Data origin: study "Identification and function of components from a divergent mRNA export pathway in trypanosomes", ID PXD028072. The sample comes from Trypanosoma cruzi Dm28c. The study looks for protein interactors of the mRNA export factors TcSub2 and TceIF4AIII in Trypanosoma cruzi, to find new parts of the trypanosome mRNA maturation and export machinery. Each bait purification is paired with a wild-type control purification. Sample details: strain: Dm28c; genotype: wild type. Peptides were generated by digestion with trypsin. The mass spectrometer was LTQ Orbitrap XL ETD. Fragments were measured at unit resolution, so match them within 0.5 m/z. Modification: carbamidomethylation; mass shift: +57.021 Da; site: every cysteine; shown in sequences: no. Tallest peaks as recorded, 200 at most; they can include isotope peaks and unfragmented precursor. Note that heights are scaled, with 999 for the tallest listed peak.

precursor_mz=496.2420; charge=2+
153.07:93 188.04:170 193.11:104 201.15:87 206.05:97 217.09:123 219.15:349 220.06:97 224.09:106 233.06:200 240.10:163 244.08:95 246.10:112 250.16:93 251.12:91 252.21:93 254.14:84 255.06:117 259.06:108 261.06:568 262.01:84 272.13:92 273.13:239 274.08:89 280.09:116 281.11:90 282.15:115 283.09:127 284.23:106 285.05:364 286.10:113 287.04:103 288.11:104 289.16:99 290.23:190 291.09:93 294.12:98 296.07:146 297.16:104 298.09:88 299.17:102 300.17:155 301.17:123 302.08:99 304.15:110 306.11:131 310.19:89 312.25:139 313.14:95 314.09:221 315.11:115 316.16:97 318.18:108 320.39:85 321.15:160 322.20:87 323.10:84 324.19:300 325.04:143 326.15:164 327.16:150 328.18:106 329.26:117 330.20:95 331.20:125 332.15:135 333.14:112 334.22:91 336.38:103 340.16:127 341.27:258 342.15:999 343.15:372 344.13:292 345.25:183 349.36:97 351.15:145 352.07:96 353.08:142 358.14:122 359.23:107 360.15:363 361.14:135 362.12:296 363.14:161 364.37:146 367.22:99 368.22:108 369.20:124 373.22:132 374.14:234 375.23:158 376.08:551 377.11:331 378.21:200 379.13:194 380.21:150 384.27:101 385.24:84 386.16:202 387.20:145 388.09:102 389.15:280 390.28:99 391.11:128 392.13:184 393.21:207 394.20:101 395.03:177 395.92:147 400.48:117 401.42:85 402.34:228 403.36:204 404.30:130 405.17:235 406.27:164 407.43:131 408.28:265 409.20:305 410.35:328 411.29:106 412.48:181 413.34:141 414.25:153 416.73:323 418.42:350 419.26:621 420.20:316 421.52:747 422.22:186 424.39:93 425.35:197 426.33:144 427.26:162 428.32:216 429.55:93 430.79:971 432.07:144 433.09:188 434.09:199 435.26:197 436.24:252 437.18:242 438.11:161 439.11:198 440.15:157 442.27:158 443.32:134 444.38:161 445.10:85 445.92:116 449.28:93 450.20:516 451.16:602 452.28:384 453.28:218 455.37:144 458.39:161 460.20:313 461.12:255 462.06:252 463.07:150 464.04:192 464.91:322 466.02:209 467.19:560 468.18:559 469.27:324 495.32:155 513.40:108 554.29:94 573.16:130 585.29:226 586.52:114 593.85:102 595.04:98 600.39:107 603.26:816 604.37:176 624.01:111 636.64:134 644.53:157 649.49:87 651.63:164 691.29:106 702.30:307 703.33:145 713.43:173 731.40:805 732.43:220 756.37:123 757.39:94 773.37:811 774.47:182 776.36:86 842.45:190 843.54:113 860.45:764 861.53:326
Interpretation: MEKPSEASL
Reliability: 0.98
Precursor error: +0.3 ppm
Cleavages seen: 6 of 8
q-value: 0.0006
Measured neutral mass: 990.469 Da
Peak annotations:
y2: 219.15
a2: 233.06
b2: 261.06
y3: 290.23
b3: 389.15
b3 iso1: 390.28
y4: 419.26
y8^2+ or b8^2+: 430.79
y6: 603.26
y6 iso1: 604.37
b6: 702.30
b6 iso1: 703.33
y7: 731.40
y7 iso1: 732.43
b7: 773.37
b7 iso1: 774.47
y8: 860.45
y8 iso1: 861.53